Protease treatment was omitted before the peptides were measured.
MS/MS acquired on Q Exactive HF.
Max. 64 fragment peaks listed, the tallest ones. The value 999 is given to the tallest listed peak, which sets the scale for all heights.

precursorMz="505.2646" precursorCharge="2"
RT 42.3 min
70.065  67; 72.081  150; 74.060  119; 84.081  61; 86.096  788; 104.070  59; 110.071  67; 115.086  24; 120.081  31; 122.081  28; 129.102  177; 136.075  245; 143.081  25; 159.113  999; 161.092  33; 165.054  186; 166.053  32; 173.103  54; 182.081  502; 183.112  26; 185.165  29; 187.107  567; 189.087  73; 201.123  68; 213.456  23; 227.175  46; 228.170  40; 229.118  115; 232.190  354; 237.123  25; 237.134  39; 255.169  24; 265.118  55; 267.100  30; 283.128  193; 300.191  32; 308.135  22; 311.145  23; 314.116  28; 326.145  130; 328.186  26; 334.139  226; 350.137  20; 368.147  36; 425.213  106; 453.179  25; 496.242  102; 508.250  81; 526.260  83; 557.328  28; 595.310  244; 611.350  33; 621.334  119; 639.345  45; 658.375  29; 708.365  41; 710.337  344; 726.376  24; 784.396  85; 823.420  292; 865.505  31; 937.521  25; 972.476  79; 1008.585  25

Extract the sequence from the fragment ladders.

The neutral mass of the precursor (m/z 505.2646, 2+) is 1008.515 Da.

y-ion series, C-terminus onward, starting at 19.018 (water plus a proton):
y1 166.053: +147.035 = M(+15.99)
y2 267.100: +101.047 = T
y3 368.147: +101.047 = T
y4 496.242: +128.095 = K
y5 595.310: +99.068 = V
y6 710.337: +115.027 = D
y7 823.420: +113.083 = L/I
Beyond the last y ion, up to the whole peptide (MH+): 186.10 = a gap that fits S + V (order open)

Take a proton (1.007) as the start and read the b series from the N-terminus:
b2 187.107: +186.100 = a gap that fits S + V (order open)
b3 300.191: +113.084 = L/I

Putting the steps together: {186.100}LDVKTTM[Oxidation]. This is not a full sequence. Mass does not tell L from I, so L stands for either.

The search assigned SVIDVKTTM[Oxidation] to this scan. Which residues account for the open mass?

The gap of 186.100 is SV, calculated 186.100.
Whole peptide: calculated 1008.516 Da, measured 1008.515.

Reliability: 99%
Matched peaks: 166.053 y1 | 267.100 y2 | 368.147 y3 | 496.242 y4 | 595.310 y5 | 710.337 y6 | 823.420 y7 | 187.107 b2 | 300.191 b3 | 350.137 y3-H2O | 159.113 a2 | 201.123 internal ID-CO | 228.170 internal VK | 229.118 internal ID | 328.186 internal VID | 72.081 imm. V | 74.060 imm. T | 84.081 imm. K-NH3 | 86.096 imm. L/I